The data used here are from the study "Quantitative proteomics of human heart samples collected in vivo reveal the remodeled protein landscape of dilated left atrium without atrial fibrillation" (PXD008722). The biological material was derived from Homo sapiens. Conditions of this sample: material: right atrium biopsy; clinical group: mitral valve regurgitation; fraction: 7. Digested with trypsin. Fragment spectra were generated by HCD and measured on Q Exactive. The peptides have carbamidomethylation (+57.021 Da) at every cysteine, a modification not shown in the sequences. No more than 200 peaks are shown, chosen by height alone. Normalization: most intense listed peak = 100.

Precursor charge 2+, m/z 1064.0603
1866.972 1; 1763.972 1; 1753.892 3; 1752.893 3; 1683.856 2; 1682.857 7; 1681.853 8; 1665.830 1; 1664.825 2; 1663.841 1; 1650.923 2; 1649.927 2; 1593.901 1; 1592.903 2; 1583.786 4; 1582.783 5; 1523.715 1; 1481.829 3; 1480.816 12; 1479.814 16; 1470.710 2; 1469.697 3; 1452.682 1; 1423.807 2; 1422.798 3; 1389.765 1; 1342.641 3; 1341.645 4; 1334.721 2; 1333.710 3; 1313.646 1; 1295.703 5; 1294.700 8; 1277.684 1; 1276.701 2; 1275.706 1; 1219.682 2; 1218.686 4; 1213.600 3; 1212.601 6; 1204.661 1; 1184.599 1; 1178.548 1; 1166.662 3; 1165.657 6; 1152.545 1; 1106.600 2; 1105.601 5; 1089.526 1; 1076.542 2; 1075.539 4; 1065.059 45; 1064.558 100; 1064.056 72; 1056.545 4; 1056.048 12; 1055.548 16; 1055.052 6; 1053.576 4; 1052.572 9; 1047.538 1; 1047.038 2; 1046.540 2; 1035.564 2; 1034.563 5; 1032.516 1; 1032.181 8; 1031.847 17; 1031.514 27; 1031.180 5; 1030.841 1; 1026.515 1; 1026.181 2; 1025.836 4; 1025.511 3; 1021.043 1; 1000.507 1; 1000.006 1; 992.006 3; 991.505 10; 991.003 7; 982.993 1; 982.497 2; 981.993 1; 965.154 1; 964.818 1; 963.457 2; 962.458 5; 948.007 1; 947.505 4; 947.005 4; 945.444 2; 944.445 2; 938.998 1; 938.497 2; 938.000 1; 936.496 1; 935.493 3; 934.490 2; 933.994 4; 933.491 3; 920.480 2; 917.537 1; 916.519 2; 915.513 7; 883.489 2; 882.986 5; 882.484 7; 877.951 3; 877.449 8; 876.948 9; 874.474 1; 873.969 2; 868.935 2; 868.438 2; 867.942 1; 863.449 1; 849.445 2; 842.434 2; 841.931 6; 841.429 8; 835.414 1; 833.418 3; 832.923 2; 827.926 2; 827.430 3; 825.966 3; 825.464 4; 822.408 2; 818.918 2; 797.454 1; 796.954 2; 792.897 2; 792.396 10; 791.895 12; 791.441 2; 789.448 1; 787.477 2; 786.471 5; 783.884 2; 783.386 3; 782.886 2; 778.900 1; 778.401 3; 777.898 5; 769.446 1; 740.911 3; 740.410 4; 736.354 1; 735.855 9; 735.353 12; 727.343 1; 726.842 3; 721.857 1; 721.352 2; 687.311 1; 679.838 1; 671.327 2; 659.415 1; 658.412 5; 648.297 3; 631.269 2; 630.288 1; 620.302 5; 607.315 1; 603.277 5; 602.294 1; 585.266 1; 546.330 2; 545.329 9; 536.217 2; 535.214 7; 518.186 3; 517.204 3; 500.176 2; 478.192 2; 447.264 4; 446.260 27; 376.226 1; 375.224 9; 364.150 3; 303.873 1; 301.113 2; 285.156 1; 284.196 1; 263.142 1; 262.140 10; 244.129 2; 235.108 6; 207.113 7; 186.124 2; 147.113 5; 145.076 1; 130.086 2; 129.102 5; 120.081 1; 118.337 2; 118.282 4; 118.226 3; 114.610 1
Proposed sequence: SFENGIGKELHEQLVALDK [99%]
Mods: none
Chemical formula: C94H151N25O31
Calculated monoisotopic mass: 2126.1008 Da
Precursor error: +2.5 ppm
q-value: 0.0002
Source protein: Carnitine O-palmitoyltransferase 2, mitochondrial (CPT2, P23786)
Location: 86-104
Protein's organism: Homo sapiens
Neutral mass: 2126.106 Da
Order not fixed by the main ion series: S1-F2
Peak identities:
ion	m/z
prec 2+ isotope	1064.558
prec 2+	1064.056
prec 2+ 2nd isotope	1065.059
y4	446.260
y13	1479.814
prec-NH3 2+	1055.548
b14 2+	791.895
prec-NH3 2+ isotope	1056.048
y13 isotope	1480.816
b13 2+	735.353
b14 2+ isotope	792.396
b18 2+ isotope	991.505
y2	262.140
y3	375.224
b16 2+	876.948
y5	545.329
b13 2+ isotope	735.855
y9	1052.572
y11	1294.700
b15	1681.853
b16 2+ isotope	877.449
b15 2+	841.429
b5	535.214
a2	207.113
b15 isotope	1682.857
y8	915.513
y16 2+	882.484
b18 2+	991.003
b15 2+ isotope	841.931
b2	235.108
prec-H2O 2+	1055.052
y10	1165.657
b11	1212.601
y9-H2O	1034.563
y1-H2O	129.102
b14	1582.783
y6	658.412
b9	962.458
a6	620.302
y1	147.113
y16 2+ isotope	882.986
y7	786.471
y11 isotope	1295.703
prec-NH3 2+ 2nd isotope	1056.545
y17 2+	947.005
y4 isotope	447.264
y15 2+	825.464
y13 2+	740.410
b10	1075.539
y9 isotope	1053.576
b12	1341.645
b14 isotope	1583.786
y17 2+ isotope	947.505
b17 2+ isotope	933.994
b18 2+ 2nd isotope	992.006
y15 2+ isotope	825.966
y12	1422.798
b13	1469.697
b12 isotope	1342.641
b17 2+	933.491
b5-NH3	518.186
b3	364.150
y13 2nd isotope	1481.829
b16	1752.893
b11 isotope	1213.600
y10 isotope	1166.662
y13 2+ isotope	740.911
b16 2+ 2nd isotope	877.951
b16 isotope	1753.892
b8	833.418
b5-H2O	517.204
b14-NH3 2+	783.386
b6	648.297
b13-NH3 2+	726.842
b10 isotope	1076.542
b16-NH3 2+	868.438
b14 2+ 2nd isotope	792.897
b6-NH3	631.269
b9 isotope	963.457
b12 2+	671.327
b18-NH3 2+	982.497
y16 2+ 2nd isotope	883.489
b15 2+ 2nd isotope	842.434
y15 isotope	1650.923
b9-H2O	944.445
b15 2nd isotope	1683.856
y8 isotope	916.519
y5 isotope	546.330
b16-NH3 2+ isotope	868.935
b13 isotope	1470.710
y15	1649.927
y9-H2O isotope	1035.564
b4	478.192
y17-NH3 2+	938.497
y1-NH3	130.086
b15-NH3 2+	832.923
b5 isotope	536.217
y14 2+	796.954
y16-NH3 2+	873.969
b9-H2O isotope	945.444
y14	1592.903
b14-H2O 2+	782.886
y7 isotope	787.477
ENG internal	301.113
b15-NH3	1664.825
y12 isotope	1423.807
GK internal	186.124
b17 2+ 2nd isotope	934.490
y2-H2O	244.129
b14-NH3 2+ isotope	783.884
b13 2+ 2nd isotope	736.354
y14 2+ isotope	797.454
y16-NH3 2+ isotope	874.474
b7-H2O	687.311
y3 isotope	376.226
y17-H2O 2+	938.000
b18-NH3 2+ isotope	982.993
y17 2+ 2nd isotope	948.007
y14 isotope	1593.901
a11	1184.599
b15-H2O	1663.841
b16-H2O 2+	867.942
NGI internal	285.156
y17-NH3 2+ isotope	938.998
b18-H2O 2+	981.993
y11-NH3	1277.684
b13-NH3 2+ isotope	727.343
b15-NH3 isotope	1665.830
y2 isotope	263.142
y6 isotope	659.415
y16	1763.972
a12	1313.646
b6-H2O	630.288
imm. F	120.081
b13-NH3	1452.682
y7-NH3	769.446
LVA internal	284.196